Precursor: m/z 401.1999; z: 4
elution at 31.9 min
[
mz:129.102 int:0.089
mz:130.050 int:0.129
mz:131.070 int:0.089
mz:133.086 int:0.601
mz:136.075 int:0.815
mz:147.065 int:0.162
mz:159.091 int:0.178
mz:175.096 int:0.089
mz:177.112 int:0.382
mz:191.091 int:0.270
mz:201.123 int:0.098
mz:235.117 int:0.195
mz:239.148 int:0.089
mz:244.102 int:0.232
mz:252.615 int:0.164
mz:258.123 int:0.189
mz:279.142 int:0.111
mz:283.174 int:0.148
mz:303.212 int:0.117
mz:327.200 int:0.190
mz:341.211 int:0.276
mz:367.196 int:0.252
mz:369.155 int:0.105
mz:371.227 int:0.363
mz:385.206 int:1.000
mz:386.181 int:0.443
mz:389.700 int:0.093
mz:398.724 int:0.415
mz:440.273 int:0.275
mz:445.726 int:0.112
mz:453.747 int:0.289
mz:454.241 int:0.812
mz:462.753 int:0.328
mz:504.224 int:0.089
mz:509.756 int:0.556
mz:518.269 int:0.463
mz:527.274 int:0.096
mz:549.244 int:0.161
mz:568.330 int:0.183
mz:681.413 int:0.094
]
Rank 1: WAQYEQDLQHRK
Conf.: 99%
Intensity explained: 50%
From protein: Protein phosphatase 1 regulatory inhibitor subunit 16B (PPP1R16B, Q96T49)
What each peak is:
y1-H2O+: 129.10
Imm-Y: 136.08
Imm-W: 159.09
b2+: 258.12
y2+: 303.21
y5++: 341.21
b3-NH3+: 369.16
b3+: 386.18
y6++: 398.72
y3+: 440.27
y7-H2O++: 453.75
y7-NH3++: 454.24
y7++: 462.75
y8-H2O++: 518.27
y8++: 527.27
b4+: 549.24
y4+: 568.33
y5+: 681.41

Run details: Species: Homo sapiens. Proteolytic enzyme: trypsin. Fragmentation: HCD.